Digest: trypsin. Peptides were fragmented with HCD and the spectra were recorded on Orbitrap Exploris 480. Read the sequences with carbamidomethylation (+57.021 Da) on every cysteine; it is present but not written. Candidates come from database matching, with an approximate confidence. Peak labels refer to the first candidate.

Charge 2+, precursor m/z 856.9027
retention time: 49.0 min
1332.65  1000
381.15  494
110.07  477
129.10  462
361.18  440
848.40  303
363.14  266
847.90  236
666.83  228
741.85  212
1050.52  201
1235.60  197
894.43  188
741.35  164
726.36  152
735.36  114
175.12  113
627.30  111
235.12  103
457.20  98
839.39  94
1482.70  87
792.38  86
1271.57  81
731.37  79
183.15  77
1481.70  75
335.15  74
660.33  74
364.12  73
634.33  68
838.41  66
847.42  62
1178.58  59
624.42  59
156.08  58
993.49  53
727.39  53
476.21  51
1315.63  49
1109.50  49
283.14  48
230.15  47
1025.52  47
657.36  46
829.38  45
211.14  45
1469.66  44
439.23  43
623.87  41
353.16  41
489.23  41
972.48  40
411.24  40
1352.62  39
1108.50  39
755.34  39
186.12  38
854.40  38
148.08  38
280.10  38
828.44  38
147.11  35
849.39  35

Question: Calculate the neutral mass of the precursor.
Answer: 1711.791 Da, obtained as 2 × (m/z − 1.00728).

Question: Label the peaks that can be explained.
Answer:
y1 175.12
y3 361.18
y4 476.21
y6 660.33
y7 731.37
y8 894.43
y9 993.49
y10 1050.52
y11 1178.58
y12 1235.60
y13 1332.65
y13^2 666.83
y14^2 735.36
y15^2 792.38
b3 381.15
b13 1352.62
y13-NH3 1315.63
y14-H2O^2 726.36
b3-H2O 363.14
b3-NH3 364.12
a3 353.16
p-H2O^2 847.90
p-NH3^2 848.40
int(HP) 235.12
int(PGQ) 283.14
int(PGQGV) 439.23
immonium H 110.07

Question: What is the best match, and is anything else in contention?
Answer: ENHPGQGVYAAIDGER, confident, 99%

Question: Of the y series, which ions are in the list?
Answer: y1, y3, y4, y6, y7, y8, y9, y10, y11, y12, y13, y14 and y15.